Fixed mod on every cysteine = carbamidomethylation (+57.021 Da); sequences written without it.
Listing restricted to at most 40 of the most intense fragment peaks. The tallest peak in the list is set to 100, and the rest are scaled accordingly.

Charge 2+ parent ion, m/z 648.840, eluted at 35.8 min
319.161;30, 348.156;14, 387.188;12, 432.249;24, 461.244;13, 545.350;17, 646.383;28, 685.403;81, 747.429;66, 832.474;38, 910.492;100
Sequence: GSELYTTLIDGK
Posterior probability: 90%
Modified residues: none
Chemical formula: C57H93N13O21
Theoretical neutral mass: 1295.6609 Da
Share of listed intensity explained: 62%
Backbone bonds with an ion: 5 of 11
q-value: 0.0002
Explained peaks: 319.161 (y3); 432.249 (y4); 646.383 (y6); 747.429 (y7); 910.492 (y8); 387.188 (b4)

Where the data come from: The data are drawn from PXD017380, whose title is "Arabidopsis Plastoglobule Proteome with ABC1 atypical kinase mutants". The sample originates from Arabidopsis thaliana. The proteins had been digested by trypsin. Analysis was carried out on Q Exactive.